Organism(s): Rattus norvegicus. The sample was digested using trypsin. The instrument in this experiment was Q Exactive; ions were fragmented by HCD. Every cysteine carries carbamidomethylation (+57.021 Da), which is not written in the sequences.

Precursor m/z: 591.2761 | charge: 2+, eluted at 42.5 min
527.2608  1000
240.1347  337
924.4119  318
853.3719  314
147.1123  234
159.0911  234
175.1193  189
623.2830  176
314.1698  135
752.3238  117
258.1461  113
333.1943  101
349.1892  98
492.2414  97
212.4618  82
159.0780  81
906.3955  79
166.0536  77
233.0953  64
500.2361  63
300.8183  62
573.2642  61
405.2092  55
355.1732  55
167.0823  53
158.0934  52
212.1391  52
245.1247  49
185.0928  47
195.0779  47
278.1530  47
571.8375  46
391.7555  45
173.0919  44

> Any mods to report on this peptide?
No.

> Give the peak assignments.
- y1, 175.12
- y3, 405.21
- y4, 492.24
- y5, 623.28
- y6, 752.32
- y7, 853.37
- y8, 924.41
- b2, 159.08
- b3, 258.15
- y1-NH3, 158.09
- y8-H2O, 906.40
- b3-H2O, 240.13
- internal AT, 173.09

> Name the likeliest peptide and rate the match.
GTVATEMSTER
Match probability: 99%

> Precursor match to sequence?
From the calculated m/z, 591.2770, an error of -1.5 ppm follows.

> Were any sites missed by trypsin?
Missed sites: 0.

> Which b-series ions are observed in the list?
b2 and b3.

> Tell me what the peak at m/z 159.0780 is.
Peak at m/z 159.0780, assigned b2: the first 2 residues (GT), charge 1+.